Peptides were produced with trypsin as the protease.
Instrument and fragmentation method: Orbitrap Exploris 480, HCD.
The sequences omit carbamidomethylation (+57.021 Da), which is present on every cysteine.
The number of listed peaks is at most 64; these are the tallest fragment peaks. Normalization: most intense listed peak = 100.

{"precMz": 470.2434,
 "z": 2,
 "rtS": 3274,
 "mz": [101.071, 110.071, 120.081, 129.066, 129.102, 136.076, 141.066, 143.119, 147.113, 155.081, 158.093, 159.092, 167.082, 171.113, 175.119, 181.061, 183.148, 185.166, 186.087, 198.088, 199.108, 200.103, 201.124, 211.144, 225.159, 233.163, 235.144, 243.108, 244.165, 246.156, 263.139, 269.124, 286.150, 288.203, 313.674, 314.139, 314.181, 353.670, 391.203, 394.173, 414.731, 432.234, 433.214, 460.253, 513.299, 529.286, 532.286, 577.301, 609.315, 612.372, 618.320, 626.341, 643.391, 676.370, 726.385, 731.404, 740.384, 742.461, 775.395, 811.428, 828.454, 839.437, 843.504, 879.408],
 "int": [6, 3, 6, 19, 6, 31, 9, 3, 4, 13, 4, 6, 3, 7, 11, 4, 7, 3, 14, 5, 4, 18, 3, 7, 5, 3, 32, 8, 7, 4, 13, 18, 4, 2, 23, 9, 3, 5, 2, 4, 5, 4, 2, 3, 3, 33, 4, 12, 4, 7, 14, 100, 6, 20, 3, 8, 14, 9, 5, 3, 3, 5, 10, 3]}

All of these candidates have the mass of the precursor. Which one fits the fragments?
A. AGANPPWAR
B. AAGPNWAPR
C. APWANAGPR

Choice A, AGANPPWAR. The b and y ions that match come to 9 for A, 4 for B and 1 for C.

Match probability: 0.99
Peaks accounted for: y1+ at 175.12, y2+ at 246.16, y3+ at 432.23, y4+ at 529.29, y5+ at 626.34, y5++ at 313.67, y6+ at 740.38, b2+ at 129.07, b3+ at 200.10, y1-NH3+ at 158.09, y5-NH3+ at 609.32, b5-NH3+ at 394.17, a2+ at 101.07, int. AN at 186.09, int. GAN at 243.11, imm(W) at 159.09